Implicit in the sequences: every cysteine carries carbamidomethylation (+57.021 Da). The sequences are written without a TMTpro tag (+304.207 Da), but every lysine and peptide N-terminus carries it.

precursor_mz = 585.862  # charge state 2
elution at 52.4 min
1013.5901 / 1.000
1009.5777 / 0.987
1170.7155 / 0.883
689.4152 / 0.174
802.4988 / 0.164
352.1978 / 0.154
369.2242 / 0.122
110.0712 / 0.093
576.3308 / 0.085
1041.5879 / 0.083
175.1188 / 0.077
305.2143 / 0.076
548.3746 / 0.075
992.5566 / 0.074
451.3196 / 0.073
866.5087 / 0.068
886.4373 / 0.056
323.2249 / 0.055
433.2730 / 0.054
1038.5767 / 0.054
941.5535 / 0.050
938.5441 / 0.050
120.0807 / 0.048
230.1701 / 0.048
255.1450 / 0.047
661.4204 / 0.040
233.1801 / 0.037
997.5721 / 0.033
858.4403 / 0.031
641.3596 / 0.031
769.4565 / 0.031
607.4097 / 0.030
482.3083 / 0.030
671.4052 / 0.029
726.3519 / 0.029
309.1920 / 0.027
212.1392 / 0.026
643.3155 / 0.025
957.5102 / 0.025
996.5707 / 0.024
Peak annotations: [(175.1188, "y1 +R"), (369.2242, "y3 +PP"), (482.3083, "y4 +L"), (769.4565, "y7 +SSI"), (576.3308, "b3 +PSS"), (689.4152, "b4 +I"), (802.4988, "b5 +L"), (255.1450, "y2-17"), (352.1978, "y3-17"), (671.4052, "b4-18"), (661.4204, "a4"), (1170.7155, "precursor"), (305.2143, "whole tag")]
Likeliest peptide: PSSILPPR - almost certain
Monoisotopic mass: 1169.7093 Da; Source protein: Microtubule-associated protein 2 (Map2, P15146); Taxon: Rattus norvegicus

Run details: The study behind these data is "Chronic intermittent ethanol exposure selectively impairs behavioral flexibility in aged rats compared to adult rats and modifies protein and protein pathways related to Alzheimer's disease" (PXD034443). The sample material stems from Rattus norvegicus. The protease here was trypsin. Analysis was carried out on Q Exactive HF.